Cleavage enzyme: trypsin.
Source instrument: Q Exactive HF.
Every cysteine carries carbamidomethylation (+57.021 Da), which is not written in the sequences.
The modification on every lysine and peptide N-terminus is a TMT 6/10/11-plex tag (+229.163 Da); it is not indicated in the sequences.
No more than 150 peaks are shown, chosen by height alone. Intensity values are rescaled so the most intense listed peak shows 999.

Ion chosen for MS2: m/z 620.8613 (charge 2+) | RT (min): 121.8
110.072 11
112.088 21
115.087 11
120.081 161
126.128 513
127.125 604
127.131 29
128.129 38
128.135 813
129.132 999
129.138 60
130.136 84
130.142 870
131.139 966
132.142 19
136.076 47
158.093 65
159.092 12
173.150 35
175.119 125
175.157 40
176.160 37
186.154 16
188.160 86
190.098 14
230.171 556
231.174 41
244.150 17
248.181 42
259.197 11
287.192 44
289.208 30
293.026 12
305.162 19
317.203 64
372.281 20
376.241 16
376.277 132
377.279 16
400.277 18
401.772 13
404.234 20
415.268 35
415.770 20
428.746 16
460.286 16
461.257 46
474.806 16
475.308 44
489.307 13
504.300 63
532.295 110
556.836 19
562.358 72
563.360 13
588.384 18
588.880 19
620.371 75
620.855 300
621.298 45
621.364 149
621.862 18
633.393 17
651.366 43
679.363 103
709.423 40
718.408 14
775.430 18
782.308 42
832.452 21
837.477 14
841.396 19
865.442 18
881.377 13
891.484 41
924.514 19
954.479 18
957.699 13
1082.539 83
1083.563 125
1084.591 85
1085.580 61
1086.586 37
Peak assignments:
Imm-F	120.081
tag reporter	126.128
tag reporter	127.125
tag reporter	127.131
tag reporter	128.129
tag reporter	128.135
tag reporter	129.132
tag reporter	129.138
tag reporter	130.136
tag reporter	130.142
tag reporter	131.139
tag reporter+i	132.142
Imm-W	159.092
whole tag	230.171
whole tag+i	231.174
a1	289.208
b1	317.203
a2	376.241
y1	376.277
y1+i	377.279
b2	404.234
b3	461.257
a4	504.300
b4	532.295
y2	562.358
y2+i	563.360
precursor²⁺	620.855
a5	651.366
b5	679.363
y3	709.423
y5	837.477
b6	865.442
y6	924.514
Top hit: SSGAFWK
Estimated probability: 0.99
Alternatives: none
Monoisotopic mass: 1239.7018 Da; Explained intensity: 79%; Backbone bonds with an ion: 6 of 6; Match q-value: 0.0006